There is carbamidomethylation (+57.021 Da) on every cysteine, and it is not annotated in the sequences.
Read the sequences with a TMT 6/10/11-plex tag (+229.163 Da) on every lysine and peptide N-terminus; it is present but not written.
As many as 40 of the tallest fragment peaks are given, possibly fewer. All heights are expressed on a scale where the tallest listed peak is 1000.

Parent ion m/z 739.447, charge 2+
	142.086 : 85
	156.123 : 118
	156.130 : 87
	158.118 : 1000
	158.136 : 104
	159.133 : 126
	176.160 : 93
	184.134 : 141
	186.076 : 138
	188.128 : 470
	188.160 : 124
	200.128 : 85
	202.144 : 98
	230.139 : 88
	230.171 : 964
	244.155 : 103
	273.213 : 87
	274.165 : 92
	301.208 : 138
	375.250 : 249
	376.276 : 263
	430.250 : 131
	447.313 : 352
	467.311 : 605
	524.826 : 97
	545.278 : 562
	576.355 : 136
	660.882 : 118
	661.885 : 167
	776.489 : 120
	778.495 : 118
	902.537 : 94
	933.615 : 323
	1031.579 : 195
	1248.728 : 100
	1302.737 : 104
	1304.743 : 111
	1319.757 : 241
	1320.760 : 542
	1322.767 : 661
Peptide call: AEDKEAK
Probability: 0.99
PTMs: only the fixed ones | Theoretical neutral mass: 1476.8756 Da | Cleavages seen: 6 of 6 | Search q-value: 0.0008 | Observed mass: 1476.879 Da
Fragment matches:
- 230.171: cleaved tag
- 467.311: y4^2
- 545.278: b3
- 447.313: y2
- 933.615: y4
- 376.276: y1
- 1031.579: b5
- 301.208: b1
- 576.355: y3
- 430.250: b2
- 524.826: y5^2
- 902.537: b4
- 273.213: a1

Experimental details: Sample species: Mus musculus. Experimental condition: strain: C57BL/6 background; material: tibialis anterior muscle; health: mixed: healthy and Duchenne muscular dystrophy models; time: 80 weeks of age; multiplexed genotypes: wild type, mdx, mdx52 (3 mice each); fraction: IEF fraction 61. The protein sample was treated with trypsin for digestion. Spectra were recorded on Q Exactive using HCD fragmentation.